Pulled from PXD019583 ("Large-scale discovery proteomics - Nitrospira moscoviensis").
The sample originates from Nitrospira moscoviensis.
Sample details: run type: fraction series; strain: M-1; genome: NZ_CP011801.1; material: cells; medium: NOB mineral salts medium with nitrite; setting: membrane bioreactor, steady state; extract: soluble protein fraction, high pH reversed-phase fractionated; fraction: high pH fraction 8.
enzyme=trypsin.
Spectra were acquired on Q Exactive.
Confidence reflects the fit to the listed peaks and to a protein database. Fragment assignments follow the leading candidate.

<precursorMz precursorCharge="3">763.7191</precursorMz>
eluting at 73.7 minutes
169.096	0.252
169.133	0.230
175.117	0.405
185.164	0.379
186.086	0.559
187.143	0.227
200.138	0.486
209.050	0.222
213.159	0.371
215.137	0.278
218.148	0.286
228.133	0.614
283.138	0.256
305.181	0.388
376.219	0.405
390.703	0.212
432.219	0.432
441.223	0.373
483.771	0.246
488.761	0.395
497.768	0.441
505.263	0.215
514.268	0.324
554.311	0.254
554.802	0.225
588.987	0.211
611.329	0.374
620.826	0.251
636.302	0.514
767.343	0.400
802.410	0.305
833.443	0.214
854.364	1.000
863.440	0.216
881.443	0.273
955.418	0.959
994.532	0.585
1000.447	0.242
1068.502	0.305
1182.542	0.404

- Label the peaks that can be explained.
  218.15: y2 +AK, 305.18: y3 +S, 376.22: y4 +A, 505.26: y5 +E, 636.30: y6 +M, 767.34: y7 +M, 854.36: y8 +S, 955.42: y9 +T, 1068.50: y10 +L, 1182.54: y11 +N, 200.14: b2 +AK, 390.70: b8²⁺, 881.44: b9 +T, 441.22: b9²⁺, 994.53: b10 +L, 497.77: b10²⁺, 554.31: b11²⁺ +I, 611.33: b12²⁺ +N, 863.44: b9-H2O, 432.22: b9-H2O²⁺, 488.76: b10-H2O²⁺, 187.14: internal TL-CO, 215.14: internal TL, 228.13: internal IN

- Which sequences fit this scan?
  AKGASHVETLINLTSMMEASAK (very high, 99%)

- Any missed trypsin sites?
  The chain stayed uncut after K2, which makes 1.

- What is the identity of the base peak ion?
  m/z 854.364 represents y8, namely the last 8 residues (SMMEASAK), charge 1+.

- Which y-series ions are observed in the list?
  y2, y3, y4, y5, y6, y7, y8, y9, y10 and y11.